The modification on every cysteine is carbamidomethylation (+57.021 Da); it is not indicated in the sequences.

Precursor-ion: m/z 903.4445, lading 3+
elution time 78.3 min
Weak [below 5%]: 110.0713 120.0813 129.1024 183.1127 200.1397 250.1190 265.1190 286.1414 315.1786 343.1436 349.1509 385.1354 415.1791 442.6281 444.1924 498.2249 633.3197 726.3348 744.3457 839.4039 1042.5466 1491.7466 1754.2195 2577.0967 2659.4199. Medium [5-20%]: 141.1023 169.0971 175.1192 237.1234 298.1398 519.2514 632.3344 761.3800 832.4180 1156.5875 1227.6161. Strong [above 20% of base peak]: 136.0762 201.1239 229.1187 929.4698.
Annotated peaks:
y1 +R	175.12
y5	519.25
y6 +L	632.33
y7 +E	761.38
y8 +A	832.42
y9 +P	929.47
y10 +L	1042.55
y11 +N	1156.59
y14 +TYA	1491.75
b2 +DI	229.12
b7	744.35
b7-18	726.33
a2	201.12
int(PA-28)	141.10
int(PA)	169.10
int(TY-28)	237.12
int(TY)	265.12
int(IGD)	286.14
int(PAE)	298.14
int(YAN)	349.15
imm(Y)	136.08
Suggested sequence: DIIGDETICSITYANLPAELTAGDR
ID confidence: near certain
Modifications: only the fixed ones; Calculated mass: 2707.3011 Da; Mass error: +3.9 ppm; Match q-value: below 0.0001; Measured neutral mass: 2707.312 Da; Order not shown by the fragments: D1-I2, I3-T7, I8-I11, T12-A14, T21-D24

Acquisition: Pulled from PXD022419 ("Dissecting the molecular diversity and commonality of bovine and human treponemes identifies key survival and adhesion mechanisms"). Conditions of this sample: material: cell pellet. Digested with trypsin. MS used: Q Exactive.